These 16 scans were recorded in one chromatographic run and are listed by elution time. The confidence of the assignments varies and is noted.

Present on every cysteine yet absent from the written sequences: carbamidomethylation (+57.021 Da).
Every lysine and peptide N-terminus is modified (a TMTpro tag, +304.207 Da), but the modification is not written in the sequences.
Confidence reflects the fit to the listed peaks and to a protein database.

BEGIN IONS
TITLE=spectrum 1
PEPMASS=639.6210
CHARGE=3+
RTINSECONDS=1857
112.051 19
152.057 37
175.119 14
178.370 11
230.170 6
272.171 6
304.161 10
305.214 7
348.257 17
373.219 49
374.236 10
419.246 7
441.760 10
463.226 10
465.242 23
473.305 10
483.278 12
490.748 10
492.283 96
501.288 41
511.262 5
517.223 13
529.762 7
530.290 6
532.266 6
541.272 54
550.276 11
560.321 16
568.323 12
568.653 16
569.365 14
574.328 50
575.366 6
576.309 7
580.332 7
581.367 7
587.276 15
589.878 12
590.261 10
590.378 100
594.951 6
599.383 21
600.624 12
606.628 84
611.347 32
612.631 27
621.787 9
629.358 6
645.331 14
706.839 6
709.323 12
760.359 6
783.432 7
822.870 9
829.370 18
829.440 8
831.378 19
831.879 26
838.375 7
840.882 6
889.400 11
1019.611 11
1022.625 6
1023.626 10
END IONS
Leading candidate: RHESDEDS[+79.9663]LGSSGR picked at isotope +1
Match confidence: 95%
Chemical formula: C66[13C]7H120N23[15N]2O33P; Theoretical neutral mass: 1914.8394 Da; Backbone bonds with an ion: 6 of 13
Peaks accounted for: 175.119 is y1, 305.214 is whole tag, 463.226 is y5, 465.242 is b5 2+, 529.762 is b6 2+, 576.309 is y6, 587.276 is b7 2+, 606.628 is prec-H3PO4 3+, 621.787 is b8-H3PO4 2+, 645.331 is y7-H3PO4, 706.839 is b10-H3PO4 2+, 760.359 is y8-H3PO4, 889.400 is y9-H3PO4

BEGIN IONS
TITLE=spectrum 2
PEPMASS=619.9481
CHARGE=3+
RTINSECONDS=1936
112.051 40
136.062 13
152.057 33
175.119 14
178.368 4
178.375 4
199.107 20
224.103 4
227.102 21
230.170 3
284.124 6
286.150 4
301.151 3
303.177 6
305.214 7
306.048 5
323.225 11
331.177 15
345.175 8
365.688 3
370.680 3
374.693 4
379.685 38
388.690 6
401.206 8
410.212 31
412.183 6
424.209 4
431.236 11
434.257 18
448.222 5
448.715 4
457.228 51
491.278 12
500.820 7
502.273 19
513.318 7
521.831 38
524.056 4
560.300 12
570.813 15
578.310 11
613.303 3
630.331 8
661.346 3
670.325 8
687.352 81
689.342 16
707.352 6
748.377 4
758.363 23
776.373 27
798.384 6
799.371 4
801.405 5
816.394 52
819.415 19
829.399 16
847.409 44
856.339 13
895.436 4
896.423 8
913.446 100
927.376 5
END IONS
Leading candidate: EGSES[+79.9663]APEGQAQQR
Match confidence: 65%
Alternatives: EGS[+79.9663]ESAPEGQAQQR (confidence 30%)
Peaks accounted for, taking the likeliest candidate: 175.119 is y1, 199.107 is PE-CO internal, 227.102 is PE internal, 284.124 is PEG internal, 286.150 is y2-NH3, 303.177 is y2, 305.214 is whole tag, 412.183 is PEGQ internal, 431.236 is y3, 434.257 is b1, 448.222 is y8-H2O 2+, 448.715 is y8-NH3 2+, 457.228 is y8 2+, 491.278 is b2, 502.273 is y4, 560.300 is b3-H2O, 578.310 is b3, 613.303 is y5-NH3, 630.331 is y5, 670.325 is y6-NH3, 687.352 is y6, 689.342 is b4-H2O, 707.352 is b4, 776.373 is b5-H3PO4, 798.384 is y7-H2O, 799.371 is y7-NH3, 816.394 is y7, 847.409 is b6-H3PO4, 856.339 is b5-H2O, 895.436 is y8-H2O, 896.423 is y8-NH3, 913.446 is y8, 927.376 is b6-H2O

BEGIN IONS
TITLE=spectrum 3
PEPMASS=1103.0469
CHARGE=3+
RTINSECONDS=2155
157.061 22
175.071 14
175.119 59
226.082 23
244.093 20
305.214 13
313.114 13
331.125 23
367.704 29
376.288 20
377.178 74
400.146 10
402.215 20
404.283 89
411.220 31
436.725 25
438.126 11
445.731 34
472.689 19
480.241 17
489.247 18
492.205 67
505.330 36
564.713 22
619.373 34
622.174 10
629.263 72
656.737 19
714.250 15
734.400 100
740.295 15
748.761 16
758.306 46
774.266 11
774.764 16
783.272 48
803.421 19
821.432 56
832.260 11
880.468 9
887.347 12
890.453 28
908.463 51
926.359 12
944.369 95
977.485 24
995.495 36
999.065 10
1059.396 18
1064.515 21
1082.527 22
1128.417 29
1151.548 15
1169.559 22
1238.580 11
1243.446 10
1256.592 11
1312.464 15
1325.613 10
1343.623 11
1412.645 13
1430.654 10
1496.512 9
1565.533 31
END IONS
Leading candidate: VTNDSSSSSSSSSS[+79.9663]DS[+79.9663]DS[+79.9663]DGEEHDSDR
Match confidence: 50%
Alternatives: VTNDSSSSSSSSS[+79.9663]SDS[+79.9663]DS[+79.9663]DGEEHDSDR (confidence 20%); VTNDSSSSSSSSS[+79.9663]S[+79.9663]DSDS[+79.9663]DGEEHDSDR (confidence 15%)
Peaks accounted for, taking the likeliest candidate: 157.061 is SS-H2O internal, 175.071 is SS internal, 175.119 is y1, 305.214 is whole tag, 313.114 is TND-H2O internal, 331.125 is TND internal, 376.288 is a1, 377.178 is y3, 404.283 is b1, 472.689 is y8 2+, 492.205 is y4, 505.330 is b2, 564.713 is y10-H3PO4 2+, 619.373 is b3, 629.263 is y5, 734.400 is b4, 740.295 is y6-H2O, 758.306 is y6, 803.421 is b5-H2O, 821.432 is b5, 880.468 is a6, 887.347 is y7, 890.453 is b6-H2O, 908.463 is b6, 926.359 is y8-H2O, 944.369 is y8, 977.485 is b7-H2O, 995.495 is b7, 1059.396 is y9, 1064.515 is b8-H2O, 1082.527 is b8, 1128.417 is y10-H3PO4, 1151.548 is b9-H2O, 1169.559 is b9, 1238.580 is b10-H2O, 1243.446 is y11-H3PO4, 1256.592 is b10, 1325.613 is b11-H2O, 1343.623 is b11, 1412.645 is b12-H2O, 1430.654 is b12

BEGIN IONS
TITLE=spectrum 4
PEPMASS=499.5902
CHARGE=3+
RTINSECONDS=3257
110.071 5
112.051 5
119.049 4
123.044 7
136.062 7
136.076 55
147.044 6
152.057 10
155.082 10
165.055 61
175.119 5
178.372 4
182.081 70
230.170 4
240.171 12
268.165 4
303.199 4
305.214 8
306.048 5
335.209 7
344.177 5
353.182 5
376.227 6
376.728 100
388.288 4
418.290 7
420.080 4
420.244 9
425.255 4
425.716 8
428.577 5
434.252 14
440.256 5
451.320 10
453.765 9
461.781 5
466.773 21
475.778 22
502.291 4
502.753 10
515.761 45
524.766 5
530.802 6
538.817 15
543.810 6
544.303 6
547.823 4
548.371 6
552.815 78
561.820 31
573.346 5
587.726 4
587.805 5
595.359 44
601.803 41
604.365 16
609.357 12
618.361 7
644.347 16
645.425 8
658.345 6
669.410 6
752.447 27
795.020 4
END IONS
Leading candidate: RAHT[+79.9663]PTPGIY
Match confidence: 99%
Chemical formula: C58[13C]7H103N16[15N]2O20P; Theoretical neutral mass: 1495.7509 Da; Backbone bonds with an ion: 5 of 9
Peaks accounted for: 110.071 is imm H, 136.076 is imm Y, 155.082 is PG internal, 182.081 is y1, 268.165 is PGI internal, 305.214 is whole tag, 335.209 is b3 2+, 353.182 is PTPG internal, 376.728 is b4-H3PO4 2+, 425.255 is b5-H3PO4 2+, 425.716 is b4 2+, 475.778 is b6-H3PO4 2+, 515.761 is b6-H2O 2+, 524.766 is b6 2+, 552.815 is b8-H3PO4 2+, 601.803 is b8 2+, 609.357 is b9-H3PO4 2+, 658.345 is b9 2+, 669.410 is b3, 752.447 is b4-H3PO4

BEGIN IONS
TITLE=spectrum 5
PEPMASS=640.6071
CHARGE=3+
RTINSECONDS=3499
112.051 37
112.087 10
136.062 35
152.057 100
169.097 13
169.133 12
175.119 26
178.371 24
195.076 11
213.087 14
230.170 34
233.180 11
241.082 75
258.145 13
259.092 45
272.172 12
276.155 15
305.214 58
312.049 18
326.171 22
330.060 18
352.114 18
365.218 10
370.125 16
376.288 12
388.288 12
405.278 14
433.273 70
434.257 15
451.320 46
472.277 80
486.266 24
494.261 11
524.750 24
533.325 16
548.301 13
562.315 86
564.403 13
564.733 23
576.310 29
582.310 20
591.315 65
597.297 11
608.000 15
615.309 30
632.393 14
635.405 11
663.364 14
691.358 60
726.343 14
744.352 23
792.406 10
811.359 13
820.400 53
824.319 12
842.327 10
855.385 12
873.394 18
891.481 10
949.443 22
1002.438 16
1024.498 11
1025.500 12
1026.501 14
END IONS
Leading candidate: QEEEEEEEERLS[+79.9663]
Match confidence: 99%
Chemical formula: C68[13C]7H120N17[15N]2O37P; Theoretical neutral mass: 1918.8006 Da; Backbone bonds with an ion: 7 of 11
Peaks accounted for: 112.087 is imm R-NH3, 305.214 is whole tag, 405.278 is a1, 433.273 is b1, 486.266 is y4-H3PO4, 562.315 is b2, 615.309 is y5-H3PO4, 663.364 is a3, 691.358 is b3, 744.352 is y6-H3PO4, 792.406 is a4, 811.359 is b10 2+, 820.400 is b4, 824.319 is y6-H2O, 842.327 is y6, 873.394 is y7-H3PO4, 949.443 is b5, 1002.438 is y8-H3PO4

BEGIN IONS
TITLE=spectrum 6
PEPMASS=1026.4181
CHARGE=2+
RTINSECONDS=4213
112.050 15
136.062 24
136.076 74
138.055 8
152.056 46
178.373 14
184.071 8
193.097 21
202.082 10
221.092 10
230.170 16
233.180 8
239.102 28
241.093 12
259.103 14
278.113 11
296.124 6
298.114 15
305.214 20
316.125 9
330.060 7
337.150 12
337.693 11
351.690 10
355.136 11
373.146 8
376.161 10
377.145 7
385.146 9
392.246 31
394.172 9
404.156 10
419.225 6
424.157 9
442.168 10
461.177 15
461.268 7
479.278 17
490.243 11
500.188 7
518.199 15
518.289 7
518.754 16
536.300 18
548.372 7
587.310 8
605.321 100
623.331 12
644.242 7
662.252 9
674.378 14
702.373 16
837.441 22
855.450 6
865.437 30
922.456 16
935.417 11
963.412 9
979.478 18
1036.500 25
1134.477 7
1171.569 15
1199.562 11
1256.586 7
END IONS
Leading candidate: SSGS[+79.9663]PYGGGYGSGGGSGGYG
Match confidence: 95%
Chemical formula: C77[13C]7H120N21[15N]2O35P; Theoretical neutral mass: 2050.8230 Da; Backbone bonds with an ion: 7 of 19
Peaks accounted for: 136.076 is imm Y, 184.071 is GSG-H2O internal, 202.082 is GSG internal, 221.092 is y2-H2O, 239.102 is y2, 259.103 is GSGG internal, 278.113 is y3-H2O, 296.124 is y3, 305.214 is whole tag, 392.246 is b1, 461.268 is b2-H2O, 479.278 is b2, 518.289 is b3-H2O, 536.300 is b3, 605.321 is b4-H3PO4, 702.373 is b5-H3PO4, 865.437 is b6-H3PO4, 922.456 is b7-H3PO4, 935.417 is a6, 963.412 is b6, 979.478 is b8-H3PO4, 1036.500 is b9-H3PO4, 1134.477 is b9, 1199.562 is b10-H3PO4, 1256.586 is b11-H3PO4

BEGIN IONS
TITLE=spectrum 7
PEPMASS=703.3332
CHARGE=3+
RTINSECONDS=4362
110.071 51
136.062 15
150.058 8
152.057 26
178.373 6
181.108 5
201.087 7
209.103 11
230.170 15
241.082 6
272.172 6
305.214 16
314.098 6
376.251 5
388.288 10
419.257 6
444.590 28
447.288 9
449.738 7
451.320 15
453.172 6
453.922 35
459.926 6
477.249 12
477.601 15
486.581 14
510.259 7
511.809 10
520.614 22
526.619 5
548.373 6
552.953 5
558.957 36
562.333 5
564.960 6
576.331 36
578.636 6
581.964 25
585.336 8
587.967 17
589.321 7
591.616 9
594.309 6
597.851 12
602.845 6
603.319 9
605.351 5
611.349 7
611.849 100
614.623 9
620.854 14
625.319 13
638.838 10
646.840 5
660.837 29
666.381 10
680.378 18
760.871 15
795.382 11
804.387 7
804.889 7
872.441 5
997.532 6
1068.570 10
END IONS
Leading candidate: S[+79.9663]KSEEAHAEDSVM
Match confidence: 55%
Alternatives: SKS[+79.9663]EEAHAEDSVM (confidence 40%)
Peaks accounted for, taking the likeliest candidate: 110.071 is imm H, 150.058 is y1, 305.214 is whole tag, 447.288 is b3-H3PO4 2+, 453.172 is HAED internal, 511.809 is b4-H3PO4 2+, 576.331 is b5-H3PO4 2+, 611.849 is b6-H3PO4 2+, 625.319 is b5 2+, 660.837 is b6 2+, 680.378 is b7-H3PO4 2+

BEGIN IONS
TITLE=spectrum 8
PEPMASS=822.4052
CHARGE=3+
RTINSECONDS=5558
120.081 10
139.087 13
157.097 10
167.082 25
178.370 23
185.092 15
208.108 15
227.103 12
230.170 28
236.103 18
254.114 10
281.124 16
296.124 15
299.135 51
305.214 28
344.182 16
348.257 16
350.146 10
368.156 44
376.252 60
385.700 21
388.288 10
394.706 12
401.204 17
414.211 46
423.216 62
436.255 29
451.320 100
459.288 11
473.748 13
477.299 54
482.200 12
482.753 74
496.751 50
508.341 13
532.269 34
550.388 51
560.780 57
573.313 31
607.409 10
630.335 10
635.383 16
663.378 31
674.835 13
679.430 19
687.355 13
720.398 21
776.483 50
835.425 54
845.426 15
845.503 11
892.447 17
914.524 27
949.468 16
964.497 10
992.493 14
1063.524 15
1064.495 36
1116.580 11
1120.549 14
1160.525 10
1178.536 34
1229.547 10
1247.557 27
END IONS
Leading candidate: MHGGTGFAGIDSSS[+79.9663]PEVK
Match confidence: 85%
Alternatives: MHGGTGFAGIDS[+79.9663]SSPEVK (confidence 10%); MHGGTGFAGIDSS[+79.9663]SPEVK (confidence 5%)
Chemical formula: C91[13C]14H168N23[15N]4O36PS; Theoretical neutral mass: 2464.1955 Da; Backbone bonds with an ion: 14 of 17
Peaks accounted for, taking the likeliest candidate: 120.081 is imm F, 227.103 is PE internal, 305.214 is whole tag, 344.182 is b4 2+, 385.700 is b5-H2O 2+, 394.706 is b5 2+, 414.211 is b6-H2O 2+, 423.216 is b6 2+, 436.255 is b1, 451.320 is y1, 496.751 is b7 2+, 532.269 is b8 2+, 550.388 is y2, 560.780 is b9 2+, 573.313 is b2, 630.335 is b3, 674.835 is b11 2+, 679.430 is y3, 687.355 is b4, 776.483 is y4, 845.426 is b6, 845.503 is y5-H3PO4, 964.497 is a7, 992.493 is b7, 1063.524 is b8, 1120.549 is b9

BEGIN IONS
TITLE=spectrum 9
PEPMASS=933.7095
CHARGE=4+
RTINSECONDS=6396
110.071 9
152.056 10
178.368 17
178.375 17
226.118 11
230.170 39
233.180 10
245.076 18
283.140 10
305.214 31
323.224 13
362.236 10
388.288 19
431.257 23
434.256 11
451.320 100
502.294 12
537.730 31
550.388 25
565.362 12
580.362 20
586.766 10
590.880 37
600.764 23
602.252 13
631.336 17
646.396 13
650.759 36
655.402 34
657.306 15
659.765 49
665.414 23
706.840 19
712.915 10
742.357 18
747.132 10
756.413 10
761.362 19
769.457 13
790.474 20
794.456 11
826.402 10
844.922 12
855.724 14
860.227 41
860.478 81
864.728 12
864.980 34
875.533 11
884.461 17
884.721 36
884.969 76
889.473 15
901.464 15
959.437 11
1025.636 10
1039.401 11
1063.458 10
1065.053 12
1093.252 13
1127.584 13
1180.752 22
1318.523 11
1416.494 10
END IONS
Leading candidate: GS[+79.9663]AEGS[+79.9663]S[+79.9663]DEEGKLVIDEPAKEK
Match confidence: 98%
Chemical formula: C126[13C]28H258N29[15N]8O61P3; Theoretical neutral mass: 3730.8139 Da; Backbone bonds with an ion: 9 of 21
Peaks accounted for: 305.214 is whole tag, 362.236 is b1, 431.257 is b2-H3PO4, 451.320 is y1, 502.294 is b3-H3PO4, 580.362 is y2, 590.880 is y5 2+, 631.336 is b4-H3PO4, 646.396 is y6-H2O 2+, 655.402 is y6 2+, 712.915 is y7 2+, 747.132 is y12 3+, 769.457 is y8 2+, 875.533 is y10 2+, 1180.752 is y5

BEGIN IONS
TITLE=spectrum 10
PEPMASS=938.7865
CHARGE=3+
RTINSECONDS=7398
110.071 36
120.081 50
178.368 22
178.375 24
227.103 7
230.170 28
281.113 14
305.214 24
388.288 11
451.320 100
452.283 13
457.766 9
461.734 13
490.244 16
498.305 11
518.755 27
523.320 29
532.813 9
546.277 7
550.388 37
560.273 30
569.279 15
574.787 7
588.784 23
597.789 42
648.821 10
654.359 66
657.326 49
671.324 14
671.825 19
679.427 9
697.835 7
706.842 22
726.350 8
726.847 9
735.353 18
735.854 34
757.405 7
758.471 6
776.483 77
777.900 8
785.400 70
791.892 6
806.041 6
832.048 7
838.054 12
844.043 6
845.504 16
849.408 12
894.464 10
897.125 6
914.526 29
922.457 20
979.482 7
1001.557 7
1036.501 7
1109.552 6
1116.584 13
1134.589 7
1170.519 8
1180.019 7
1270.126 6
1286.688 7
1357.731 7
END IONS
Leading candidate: FAMMHGGTGFAGIDSSS[+79.9663]PEVK
Match confidence: 90%
Chemical formula: C108[13C]14H191N26[15N]4O39PS2; Theoretical neutral mass: 2813.3415 Da; Backbone bonds with an ion: 18 of 20
Peaks accounted for: 110.071 is imm H, 120.081 is imm F, 227.103 is PE internal, 305.214 is whole tag, 451.320 is y1, 452.283 is b1, 461.734 is b5 2+, 490.244 is b6 2+, 518.755 is b7 2+, 523.320 is b2, 550.388 is y2, 560.273 is b8-H2O 2+, 569.279 is b8 2+, 588.784 is b9-H2O 2+, 597.789 is b9 2+, 654.359 is b3, 671.324 is b10 2+, 671.825 is b10 2+ isotope, 679.427 is y3, 697.835 is b11-H2O 2+, 706.842 is b11 2+, 726.350 is b12-H2O 2+, 726.847 is b12-H2O 2+ isotope, 735.353 is b12 2+, 757.405 is a4, 758.471 is y4-H2O, 776.483 is y4, 785.400 is b4, 791.892 is b13 2+, 845.504 is y5-H3PO4, 849.408 is b14 2+, 894.464 is a5, 922.457 is b5, 979.482 is b6, 1036.501 is b7, 1134.589 is y8-H3PO4

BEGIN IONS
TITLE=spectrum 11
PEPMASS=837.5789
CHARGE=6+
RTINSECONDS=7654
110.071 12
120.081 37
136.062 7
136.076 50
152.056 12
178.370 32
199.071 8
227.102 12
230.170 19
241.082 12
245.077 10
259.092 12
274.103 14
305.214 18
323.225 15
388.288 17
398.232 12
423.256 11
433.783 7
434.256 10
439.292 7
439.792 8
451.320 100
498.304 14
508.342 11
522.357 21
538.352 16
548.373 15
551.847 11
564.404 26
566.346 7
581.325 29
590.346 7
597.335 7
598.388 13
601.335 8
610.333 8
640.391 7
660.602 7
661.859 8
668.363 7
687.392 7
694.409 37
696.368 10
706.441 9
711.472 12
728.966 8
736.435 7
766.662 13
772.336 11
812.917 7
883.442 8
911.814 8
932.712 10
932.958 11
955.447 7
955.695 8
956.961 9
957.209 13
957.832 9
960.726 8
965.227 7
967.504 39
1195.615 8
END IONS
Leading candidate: EFITGDVEPT[+79.9663]DAESAWHSENEEEDKLAGDMKN[+0.9840]K picked at isotope +1
Match confidence: 30%
Alternatives: EFITGDVEPTDAES[+79.9663]AWHSENEEEDKLAGDMKNK picked at isotope +2 (confidence 10%); EFITGDVEPTDAESAWHS[+79.9663]ENEEEDKLAGDMKNK picked at isotope +2 (confidence 10%); EFITGDVEPT[+79.9663]DAESAWHSENEEEDKLAGDMKNK picked at isotope +2 (confidence 5%)
Peaks accounted for, taking the likeliest candidate: 110.071 is imm H, 120.081 is imm F, 274.103 is TGD internal, 305.214 is whole tag, 434.256 is b1, 451.320 is y1, 566.346 is y2, 581.325 is b2, 694.409 is b3, 967.504 is b6, 1195.615 is b8

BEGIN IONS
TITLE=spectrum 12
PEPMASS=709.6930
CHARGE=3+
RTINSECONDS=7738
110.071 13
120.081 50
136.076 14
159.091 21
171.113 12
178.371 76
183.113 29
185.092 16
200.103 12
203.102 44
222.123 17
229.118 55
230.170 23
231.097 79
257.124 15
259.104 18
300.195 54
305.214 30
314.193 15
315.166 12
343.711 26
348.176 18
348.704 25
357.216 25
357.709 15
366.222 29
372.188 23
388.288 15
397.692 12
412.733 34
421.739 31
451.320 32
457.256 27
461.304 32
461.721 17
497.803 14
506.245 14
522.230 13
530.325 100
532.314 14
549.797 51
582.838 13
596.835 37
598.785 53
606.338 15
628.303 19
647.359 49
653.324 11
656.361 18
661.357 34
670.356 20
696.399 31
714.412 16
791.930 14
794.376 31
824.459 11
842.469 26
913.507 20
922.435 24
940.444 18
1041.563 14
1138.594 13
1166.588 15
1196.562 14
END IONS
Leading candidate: GVS[+79.9663]PSQAQGLGSNLVTEV
Match confidence: 90%
Chemical formula: C81[13C]7H149N22[15N]2O34P; Theoretical neutral mass: 2126.0581 Da; Backbone bonds with an ion: 5 of 17
Peaks accounted for: 229.118 is y2-H2O, 257.124 is AQG internal, 259.104 is GSN internal, 305.214 is whole tag, 315.166 is SNL internal, 348.176 is y3, 372.188 is LGSN internal, 461.304 is b2, 530.325 is b3-H3PO4, 628.303 is b3, 656.361 is y6-H2O, 714.412 is b5-H3PO4, 794.376 is b5-H2O, 842.469 is b6-H3PO4, 913.507 is b7-H3PO4, 922.435 is b6-H2O, 940.444 is b6, 1041.563 is b8-H3PO4, 1196.562 is b9

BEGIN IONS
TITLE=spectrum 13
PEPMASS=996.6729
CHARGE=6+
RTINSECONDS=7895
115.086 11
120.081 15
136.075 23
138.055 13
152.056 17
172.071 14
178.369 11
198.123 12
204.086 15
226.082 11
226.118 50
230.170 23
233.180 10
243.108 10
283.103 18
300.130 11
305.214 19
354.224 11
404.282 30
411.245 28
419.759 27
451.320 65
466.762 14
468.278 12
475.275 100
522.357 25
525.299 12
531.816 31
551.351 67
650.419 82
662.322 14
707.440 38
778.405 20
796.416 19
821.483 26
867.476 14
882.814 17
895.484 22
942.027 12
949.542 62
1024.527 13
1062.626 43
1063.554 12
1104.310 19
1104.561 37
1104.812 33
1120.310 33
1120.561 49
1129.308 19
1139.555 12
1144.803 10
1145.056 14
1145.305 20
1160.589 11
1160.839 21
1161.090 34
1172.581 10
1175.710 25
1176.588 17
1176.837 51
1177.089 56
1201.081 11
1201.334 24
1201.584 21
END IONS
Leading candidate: YELHAATDTTPSVVVHVCESDQENEEEEEEMERMKRPKPK picked at isotope +1
Match confidence: 55%
Peaks accounted for: 136.075 is imm Y, 305.214 is whole tag, 451.320 is y1, 468.278 is b1, 796.416 is b12 2+, 895.484 is b14 2+

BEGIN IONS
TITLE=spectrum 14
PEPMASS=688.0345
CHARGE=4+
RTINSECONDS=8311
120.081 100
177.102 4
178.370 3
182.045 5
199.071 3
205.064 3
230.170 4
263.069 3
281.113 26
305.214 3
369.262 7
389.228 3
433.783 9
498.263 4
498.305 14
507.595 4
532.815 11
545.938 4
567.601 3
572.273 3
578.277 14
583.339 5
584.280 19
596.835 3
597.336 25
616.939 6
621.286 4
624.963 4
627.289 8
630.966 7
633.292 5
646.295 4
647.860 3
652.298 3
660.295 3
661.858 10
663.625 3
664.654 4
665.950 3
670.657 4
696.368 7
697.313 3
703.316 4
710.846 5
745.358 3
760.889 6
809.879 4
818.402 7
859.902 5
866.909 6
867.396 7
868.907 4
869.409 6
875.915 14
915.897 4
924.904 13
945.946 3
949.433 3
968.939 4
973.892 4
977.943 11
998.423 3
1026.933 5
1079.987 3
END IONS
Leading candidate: KEES[+79.9663]EES[+79.9663]EDDM[+15.9949]GFGLFD picked at isotope +1
Match confidence: 99%
Chemical formula: C98[13C]14H170N20[15N]4O49P2S; Theoretical neutral mass: 2747.1096 Da; Backbone bonds with an ion: 6 of 16
Peaks accounted for: 120.081 is imm F, 205.064 is M[+15.9949]G internal, 263.069 is DM[+15.9949] internal, 281.113 is y2, 305.214 is whole tag, 369.262 is b1 2+, 433.783 is b2 2+, 498.305 is b3 2+, 532.815 is b4-H3PO4 2+, 597.336 is b5-H3PO4 2+, 661.858 is b6-H3PO4 2+, 710.846 is b6 2+, 745.358 is b7-H3PO4 2+, 809.879 is b8-H3PO4 2+, 867.396 is b9-H3PO4 2+, 924.904 is b10-H3PO4 2+, 973.892 is b10 2+, 998.423 is b11-H3PO4 2+, 1026.933 is b12-H3PO4 2+

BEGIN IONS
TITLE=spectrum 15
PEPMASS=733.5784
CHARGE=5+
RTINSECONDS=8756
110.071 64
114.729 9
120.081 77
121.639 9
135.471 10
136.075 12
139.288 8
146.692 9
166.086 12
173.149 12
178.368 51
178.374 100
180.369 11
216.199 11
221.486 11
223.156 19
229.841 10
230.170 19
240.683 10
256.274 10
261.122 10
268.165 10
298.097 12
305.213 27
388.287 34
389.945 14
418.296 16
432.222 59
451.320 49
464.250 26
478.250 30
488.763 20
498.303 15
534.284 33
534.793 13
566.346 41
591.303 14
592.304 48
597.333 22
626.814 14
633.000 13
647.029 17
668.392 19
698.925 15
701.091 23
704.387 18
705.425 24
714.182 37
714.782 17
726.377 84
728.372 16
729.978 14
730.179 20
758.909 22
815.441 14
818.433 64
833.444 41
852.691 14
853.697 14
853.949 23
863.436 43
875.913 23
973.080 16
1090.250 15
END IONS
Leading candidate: NDGLNHLDS[+79.9663]LKGTFASLSELHCDK
Match confidence: 75%
Alternatives: NDGLNHLDSLKGTFASLS[+79.9663]ELHCDK (confidence 10%); NDGLNHLDSLKGTFAS[+79.9663]LSELHCDK (confidence 10%); NDGLNHLDSLKGT[+79.9663]FASLSELHCDK (confidence 5%)
Peaks accounted for, taking the likeliest candidate: 110.071 is imm H, 120.081 is imm F, 298.097 is HC internal, 305.213 is whole tag, 432.222 is y4 2+, 451.320 is y1, 478.250 is b6 2+, 488.763 is y5 2+, 534.284 is b2, 534.793 is b7 2+, 566.346 is y2, 591.303 is b3, 592.304 is b8 2+, 626.814 is b9-H3PO4 2+, 704.387 is b4, 726.377 is y3, 729.978 is prec-H2O 5+, 730.179 is prec-NH3 5+, 818.433 is b5, 863.436 is y4

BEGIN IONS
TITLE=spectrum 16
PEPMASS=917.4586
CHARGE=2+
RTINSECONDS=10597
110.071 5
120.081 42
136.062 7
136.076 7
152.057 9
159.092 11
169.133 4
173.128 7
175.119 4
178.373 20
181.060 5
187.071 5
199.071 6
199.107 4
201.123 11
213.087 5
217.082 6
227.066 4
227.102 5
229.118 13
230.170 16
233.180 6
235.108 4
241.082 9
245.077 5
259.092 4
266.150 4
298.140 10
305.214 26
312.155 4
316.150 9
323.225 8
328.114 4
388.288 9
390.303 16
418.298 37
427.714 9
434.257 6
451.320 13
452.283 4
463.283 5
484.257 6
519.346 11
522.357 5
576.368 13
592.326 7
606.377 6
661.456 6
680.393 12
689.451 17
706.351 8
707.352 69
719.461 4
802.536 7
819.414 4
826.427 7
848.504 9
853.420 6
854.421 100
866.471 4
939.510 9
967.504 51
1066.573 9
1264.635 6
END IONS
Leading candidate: GTEDFIVESLDASF
Match confidence: 70%
Peaks accounted for: 120.081 is imm F, 235.108 is y2-H2O, 298.140 is VES-H2O internal, 305.214 is whole tag, 316.150 is VES internal, 463.283 is b2, 592.326 is b3, 707.352 is b4, 826.427 is a5, 854.421 is b5, 939.510 is a6, 967.504 is b6, 1066.573 is b7, 1264.635 is b9-H2O

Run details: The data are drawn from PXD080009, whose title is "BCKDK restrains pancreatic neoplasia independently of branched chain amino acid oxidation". Source organism: Mus musculus. Conditions of this sample: material: pancreas tissue; extract: phosphopeptide enrichment (Fe-NTA). The digest was prepared with trypsin. Mass spectrometer Orbitrap Fusion Lumos, fragmentation HCD.